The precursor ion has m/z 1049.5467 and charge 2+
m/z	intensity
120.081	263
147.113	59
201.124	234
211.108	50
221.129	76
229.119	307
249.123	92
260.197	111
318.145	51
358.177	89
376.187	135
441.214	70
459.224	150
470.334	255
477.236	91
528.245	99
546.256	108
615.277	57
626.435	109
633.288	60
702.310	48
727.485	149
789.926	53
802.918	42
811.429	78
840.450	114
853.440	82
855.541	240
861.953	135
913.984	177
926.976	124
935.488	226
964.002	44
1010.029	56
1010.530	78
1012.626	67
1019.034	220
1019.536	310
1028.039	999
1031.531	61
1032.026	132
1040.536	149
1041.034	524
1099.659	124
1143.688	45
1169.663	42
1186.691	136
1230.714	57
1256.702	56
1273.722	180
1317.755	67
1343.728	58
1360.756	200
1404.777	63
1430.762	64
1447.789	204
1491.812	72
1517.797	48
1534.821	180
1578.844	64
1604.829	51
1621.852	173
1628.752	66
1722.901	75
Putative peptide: EVFTSSSSSSSR(+0.98)QTRPILK [very high]
PTMs: citrullination on R12 | Chemical formula: C88H148N26O33 | Theoretical neutral mass: 2097.0702 Da | Precursor mass error: +4.1 ppm | Taxon: Homo sapiens | Precursor neutral mass: 2097.079 Da
Annotation: 147.113 y_1; 260.197 y_2; 470.334 y_4; 626.435 y_5; 727.485 y_6; 855.541 y_7; 1012.626 y_8; 1099.659 y_9; 1186.691 y_10; 1273.722 y_11; 1360.756 y_12; 1447.789 y_13; 1534.821 y_14; 1621.852 y_15; 811.429 y_15²⁺; 1722.901 y_16; 861.953 y_16²⁺; 935.488 y_17²⁺; 229.119 b_2; 376.187 b_3; 477.236 b_4; 1628.752 b_15; 1169.663 y_10-NH3; 1256.702 y_11-NH3; 1343.728 y_12-NH3; 1430.762 y_13-NH3; 1517.797 y_14-NH3; 1604.829 y_15-NH3; 802.918 y_15-NH3²⁺; 853.440 y_16-NH3²⁺; 926.976 y_17-NH3²⁺; 211.108 b_2-H2O; 358.177 b_3-H2O; 459.224 b_4-H2O; 546.256 b_5-H2O; 633.288 b_6-H2O; 201.124 a_2; 1040.536 precursor-H2O²⁺; 1041.034 precursor-NH3²⁺; 221.129 FT-CO internal; 249.123 FT internal; 120.081 immonium F

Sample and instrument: The sample was prepared from Homo sapiens. The sample: material: stimulated saliva; extract: LysC and trypsin digest; method: nano-LC C18 reversed phase, Q Exactive HF, top12 DDA HCD. Enzyme used for proteolysis: trypsin. Acquired with HCD fragmentation.